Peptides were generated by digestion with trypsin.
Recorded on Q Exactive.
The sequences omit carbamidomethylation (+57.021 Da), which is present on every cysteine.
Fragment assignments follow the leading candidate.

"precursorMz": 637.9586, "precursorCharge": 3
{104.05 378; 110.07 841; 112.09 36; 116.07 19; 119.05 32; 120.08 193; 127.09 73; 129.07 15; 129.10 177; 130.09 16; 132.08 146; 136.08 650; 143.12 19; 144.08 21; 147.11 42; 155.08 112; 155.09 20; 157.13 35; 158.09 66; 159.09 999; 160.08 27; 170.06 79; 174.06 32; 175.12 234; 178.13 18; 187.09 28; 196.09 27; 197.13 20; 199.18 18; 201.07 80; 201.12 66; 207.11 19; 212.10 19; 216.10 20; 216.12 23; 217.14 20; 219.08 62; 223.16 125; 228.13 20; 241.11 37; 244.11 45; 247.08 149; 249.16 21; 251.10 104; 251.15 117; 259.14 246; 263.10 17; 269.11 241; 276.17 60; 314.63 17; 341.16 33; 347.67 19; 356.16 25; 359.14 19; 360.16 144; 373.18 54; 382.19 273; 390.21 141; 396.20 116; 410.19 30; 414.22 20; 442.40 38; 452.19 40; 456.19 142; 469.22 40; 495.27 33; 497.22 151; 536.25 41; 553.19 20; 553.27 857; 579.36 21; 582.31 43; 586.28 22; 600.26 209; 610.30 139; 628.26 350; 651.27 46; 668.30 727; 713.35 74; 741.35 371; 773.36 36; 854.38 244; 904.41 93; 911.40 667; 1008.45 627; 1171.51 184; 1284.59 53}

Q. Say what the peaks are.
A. W immonium (159.09), y4 (553.27), H immonium (110.07), y5 (668.30), y7 (911.40), Y immonium (136.08), y8 (1008.45), M immonium (104.05), b6 (741.35), b5 (628.26), int IMH (382.19), y2-NH3 (259.14), y6 (854.38), int MH (269.11), y1 (175.12), a5 (600.26), y9 (1171.51), int DIMH (497.22), b2 (247.08), b3 (360.16), int PGWD (456.19), y3 (390.21), int HL-CO (223.16), int HL (251.15), int PG (155.08), b7 (904.41), a6 (713.35), int PG-CO (127.09), y1-NH3 (158.09), a2 (219.08), y2 (276.17), y3-NH3 (373.18), y10 (1284.59), y5-NH3 (651.27), int GW (244.11), y4-NH3 (536.25), int MH-CO (241.11), R-NH3 immonium (112.09), int IMHL (495.27), int GW-CO (216.12), int NT (216.10), int HLY (414.22), int GWD (359.14), b5++ (314.63)

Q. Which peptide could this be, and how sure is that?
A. MDIMHLYPGWDYNTR
Probability correct: 98%

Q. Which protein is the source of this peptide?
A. Efflux ABC transporter, permease protein (FUT82_12180, A0A0B7GW77, Treponema phagedenis), residues 56 to 70.

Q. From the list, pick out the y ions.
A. y1, y2, y3, y4, y5, y6, y7, y8, y9 and y10.

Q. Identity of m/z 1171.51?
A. m/z 1171.51 is identified as y9, representing the last 9 residues (YPGWDYNTR), charge 1+.

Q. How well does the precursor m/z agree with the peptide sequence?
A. We calculate m/z 637.9554, so the error is +5.0 ppm.